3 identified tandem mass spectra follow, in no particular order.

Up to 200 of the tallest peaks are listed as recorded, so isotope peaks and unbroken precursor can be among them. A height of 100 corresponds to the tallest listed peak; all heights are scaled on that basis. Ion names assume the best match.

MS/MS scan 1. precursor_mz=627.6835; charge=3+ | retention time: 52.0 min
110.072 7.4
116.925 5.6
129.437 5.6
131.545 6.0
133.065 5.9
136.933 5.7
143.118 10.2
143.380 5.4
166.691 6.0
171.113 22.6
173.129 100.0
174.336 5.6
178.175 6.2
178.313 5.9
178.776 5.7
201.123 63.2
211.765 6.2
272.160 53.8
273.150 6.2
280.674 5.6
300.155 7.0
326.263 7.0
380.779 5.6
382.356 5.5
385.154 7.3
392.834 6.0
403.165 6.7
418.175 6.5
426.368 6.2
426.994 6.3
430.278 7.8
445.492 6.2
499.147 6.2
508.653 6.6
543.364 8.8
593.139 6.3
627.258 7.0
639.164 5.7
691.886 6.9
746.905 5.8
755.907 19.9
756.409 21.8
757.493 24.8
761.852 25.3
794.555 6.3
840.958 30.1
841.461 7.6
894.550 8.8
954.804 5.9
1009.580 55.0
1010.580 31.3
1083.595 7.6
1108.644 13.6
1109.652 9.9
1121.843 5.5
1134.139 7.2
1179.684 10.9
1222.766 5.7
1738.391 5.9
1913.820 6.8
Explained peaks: 430.278 -> y4 | 543.364 -> y5 | 757.493 -> y7 | 894.550 -> y8 | 1009.580 -> y9 | 1108.644 -> y10 | 1179.684 -> y11 | 755.907 -> y14++ | 840.958 -> y16++ | 201.123 -> b2 | 272.160 -> b3 | 746.905 -> y14-H2O++ | 173.129 -> a2 | 143.118 -> internal AV-CO | 171.113 -> internal AV | 300.155 -> internal AVE | 403.165 -> internal EMAA | 110.072 -> immonium H | 756.409 -> y14++ iso1 | 841.461 -> y16++ iso1 | 1010.580 -> y9 iso1 | 1109.652 -> y10 iso1
Plausible peptides: {"SLAVEMAAVN[Deamidated]HTILALAR": "99%"}

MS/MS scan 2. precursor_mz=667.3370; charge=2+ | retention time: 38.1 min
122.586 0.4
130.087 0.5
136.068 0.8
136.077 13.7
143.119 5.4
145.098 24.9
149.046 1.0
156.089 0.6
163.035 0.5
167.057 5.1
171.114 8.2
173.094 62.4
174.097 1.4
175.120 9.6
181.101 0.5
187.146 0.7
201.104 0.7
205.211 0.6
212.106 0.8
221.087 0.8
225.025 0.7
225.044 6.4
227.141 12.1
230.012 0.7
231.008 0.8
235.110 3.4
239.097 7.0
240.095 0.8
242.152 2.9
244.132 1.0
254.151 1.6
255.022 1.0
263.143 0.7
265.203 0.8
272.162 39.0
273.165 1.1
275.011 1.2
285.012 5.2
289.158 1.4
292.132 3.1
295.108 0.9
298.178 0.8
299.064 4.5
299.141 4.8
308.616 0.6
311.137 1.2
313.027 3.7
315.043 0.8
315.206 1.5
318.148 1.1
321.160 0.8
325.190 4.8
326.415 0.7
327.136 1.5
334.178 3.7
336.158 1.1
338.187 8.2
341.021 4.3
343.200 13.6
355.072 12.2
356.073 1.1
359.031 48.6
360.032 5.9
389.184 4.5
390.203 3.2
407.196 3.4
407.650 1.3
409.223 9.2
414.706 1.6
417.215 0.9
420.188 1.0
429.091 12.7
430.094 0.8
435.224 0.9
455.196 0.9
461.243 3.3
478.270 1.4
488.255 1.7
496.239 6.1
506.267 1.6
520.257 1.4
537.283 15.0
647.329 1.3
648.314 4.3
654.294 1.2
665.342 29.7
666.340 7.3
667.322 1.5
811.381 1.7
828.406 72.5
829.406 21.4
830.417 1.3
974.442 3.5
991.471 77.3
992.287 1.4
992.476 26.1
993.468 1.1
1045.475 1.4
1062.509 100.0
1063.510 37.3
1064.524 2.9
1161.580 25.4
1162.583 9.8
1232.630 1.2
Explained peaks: 175.120 -> y1 | 338.187 -> y2 | 409.223 -> y3 | 537.283 -> y4 | 665.342 -> y5 | 828.406 -> y6 | 414.706 -> y6++ | 991.471 -> y7 | 496.239 -> y7++ | 1062.509 -> y8 | 1161.580 -> y9 | 173.094 -> b2 | 272.162 -> b3 | 343.200 -> b4 | 506.267 -> b5 | 321.160 -> y2-NH3 | 520.257 -> y4-NH3 | 648.314 -> y5-NH3 | 811.381 -> y6-NH3 | 974.442 -> y7-NH3 | 1045.475 -> y8-NH3 | 254.151 -> b3-H2O | 325.190 -> b4-H2O | 488.255 -> b5-H2O | 145.098 -> a2 | 315.206 -> a4 | 478.270 -> a5 | 143.119 -> internal AV-CO | 171.114 -> internal AV | 235.110 -> internal AY | 242.152 -> internal AVA | 292.132 -> internal YQ | 299.141 -> internal YY-CO | 327.136 -> internal YY | 334.178 -> internal VAY | 455.196 -> internal YYQ | 136.077 -> immonium Y | 174.097 -> b2 iso1 | 273.165 -> b3 iso1 | 666.340 -> y5 iso1 | 829.406 -> y6 iso1 | 830.417 -> y6 iso2 | 992.476 -> y7 iso1 | 1063.510 -> y8 iso1 | 1162.583 -> y9 iso1
Plausible peptides: {"TAVAYYQQAYR": "99%"}

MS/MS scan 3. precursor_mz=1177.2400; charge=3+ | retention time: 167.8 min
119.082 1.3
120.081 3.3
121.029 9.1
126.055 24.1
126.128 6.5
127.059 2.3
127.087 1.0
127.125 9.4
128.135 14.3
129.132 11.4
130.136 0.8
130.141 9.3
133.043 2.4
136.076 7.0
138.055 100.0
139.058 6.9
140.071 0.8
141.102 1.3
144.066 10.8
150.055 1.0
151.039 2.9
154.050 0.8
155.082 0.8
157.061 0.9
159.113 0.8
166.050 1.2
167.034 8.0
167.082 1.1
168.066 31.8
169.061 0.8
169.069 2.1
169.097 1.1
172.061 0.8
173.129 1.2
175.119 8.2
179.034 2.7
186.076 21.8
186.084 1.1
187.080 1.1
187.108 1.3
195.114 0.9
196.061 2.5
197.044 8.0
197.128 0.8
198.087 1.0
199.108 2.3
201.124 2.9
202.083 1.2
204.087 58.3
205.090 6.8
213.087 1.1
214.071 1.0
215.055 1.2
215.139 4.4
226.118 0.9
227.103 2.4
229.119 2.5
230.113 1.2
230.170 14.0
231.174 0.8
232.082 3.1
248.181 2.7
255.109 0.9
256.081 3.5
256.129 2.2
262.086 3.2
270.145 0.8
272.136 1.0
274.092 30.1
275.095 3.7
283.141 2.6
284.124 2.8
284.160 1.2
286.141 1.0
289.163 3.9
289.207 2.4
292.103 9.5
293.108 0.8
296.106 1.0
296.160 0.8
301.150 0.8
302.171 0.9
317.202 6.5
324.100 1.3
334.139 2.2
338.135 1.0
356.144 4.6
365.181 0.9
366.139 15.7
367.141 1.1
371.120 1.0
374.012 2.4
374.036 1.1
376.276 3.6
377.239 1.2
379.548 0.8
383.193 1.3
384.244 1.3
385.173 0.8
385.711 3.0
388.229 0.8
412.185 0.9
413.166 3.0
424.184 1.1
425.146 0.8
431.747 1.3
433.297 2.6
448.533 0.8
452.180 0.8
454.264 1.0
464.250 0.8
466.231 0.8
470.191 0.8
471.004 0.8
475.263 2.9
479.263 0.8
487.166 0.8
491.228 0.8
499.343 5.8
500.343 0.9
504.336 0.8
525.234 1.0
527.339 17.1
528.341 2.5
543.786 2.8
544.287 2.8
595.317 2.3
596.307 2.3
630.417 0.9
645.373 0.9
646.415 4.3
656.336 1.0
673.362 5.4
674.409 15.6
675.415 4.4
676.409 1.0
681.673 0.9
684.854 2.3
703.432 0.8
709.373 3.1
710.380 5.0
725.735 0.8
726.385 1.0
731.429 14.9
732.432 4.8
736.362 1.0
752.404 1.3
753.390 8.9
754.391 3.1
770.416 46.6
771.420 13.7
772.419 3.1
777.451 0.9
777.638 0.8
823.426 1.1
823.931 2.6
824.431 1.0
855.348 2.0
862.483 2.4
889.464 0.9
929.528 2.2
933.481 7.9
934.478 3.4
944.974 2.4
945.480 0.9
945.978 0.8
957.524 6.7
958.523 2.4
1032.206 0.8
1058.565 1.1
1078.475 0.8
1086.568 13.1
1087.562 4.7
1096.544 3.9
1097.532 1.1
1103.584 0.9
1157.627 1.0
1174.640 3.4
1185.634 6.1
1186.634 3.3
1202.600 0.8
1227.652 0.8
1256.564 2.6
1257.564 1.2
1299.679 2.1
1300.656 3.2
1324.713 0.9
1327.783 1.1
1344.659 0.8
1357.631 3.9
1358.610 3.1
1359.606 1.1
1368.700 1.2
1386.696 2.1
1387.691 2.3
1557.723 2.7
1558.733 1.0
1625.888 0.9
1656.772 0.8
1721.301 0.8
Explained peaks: 175.119 -> y1 | 289.163 -> y2 | 388.229 -> y3 | 475.263 -> y4 | 673.362 -> y6 | 770.416 -> y7 | 385.711 -> y7++ | 933.481 -> y8 | 1096.544 -> y9 | 1256.564 -> y10 | 1357.631 -> y11 | 1557.723 -> y13 | 479.263 -> b9++ | 543.786 -> b10++ | 1185.634 -> b11 | 1299.679 -> b12 | 1386.696 -> b13 | 272.136 -> y2-NH3 | 656.336 -> y6-NH3 | 752.404 -> y7-H2O | 753.390 -> y7-NH3 | 199.108 -> b4-NH3++ | 1368.700 -> b13-H2O | 684.854 -> b13-H2O++ | 1157.627 -> a11 | 120.081 -> immonium F | 133.043 -> immonium C(cam) | 136.076 -> immonium Y | 544.287 -> b10++ iso1 | 754.391 -> y7-NH3 iso1 | 771.420 -> y7 iso1 | 772.419 -> y7 iso2 | 934.478 -> y8 iso1 | 1186.634 -> b11 iso1 | 1257.564 -> y10 iso1 | 1387.691 -> b13 iso1 | 1558.733 -> y13 iso1
Plausible peptides: {"TKSPIFGPEEVNSVEGNSVSITC[Carbamidomethyl]YYPPTSVNR as its M+1 isotope": "90%"}

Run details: The sample under study is from Homo sapiens. MS/MS fragmentation: HCD.